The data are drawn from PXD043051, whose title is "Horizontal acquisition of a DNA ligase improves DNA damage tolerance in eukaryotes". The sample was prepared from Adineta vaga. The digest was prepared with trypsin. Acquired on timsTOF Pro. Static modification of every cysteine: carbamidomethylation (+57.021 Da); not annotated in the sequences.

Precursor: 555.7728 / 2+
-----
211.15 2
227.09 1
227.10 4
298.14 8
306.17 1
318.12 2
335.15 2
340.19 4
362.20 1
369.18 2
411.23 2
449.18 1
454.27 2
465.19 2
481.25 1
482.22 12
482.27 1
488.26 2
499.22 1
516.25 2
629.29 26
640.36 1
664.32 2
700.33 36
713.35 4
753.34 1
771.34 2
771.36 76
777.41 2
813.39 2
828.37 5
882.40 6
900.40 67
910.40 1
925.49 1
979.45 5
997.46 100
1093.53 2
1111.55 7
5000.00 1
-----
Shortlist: {"IPEAAFFCR": 0.50, "LPEAAFFCR": 0.50}
Leucine and isoleucine cannot be told apart here.
Ions assigned (top candidate):
* 335.15 = y(2)
* 482.22 = y(3)
* 629.29 = y(4)
* 700.33 = y(5)
* 771.36 = y(6)
* 900.40 = y(7)
* 997.46 = y(8)
* 211.15 = b(2)
* 340.19 = b(3)
* 411.23 = b(4)
* 318.12 = y(2)-NH3
* 465.19 = y(3)-NH3
* 882.40 = y(7)-H2O
* 979.45 = y(8)-H2O
* 227.10 = internal-PE
* 298.14 = internal-PEA
* 369.18 = internal-PEAA
* 516.25 = internal-PEAAF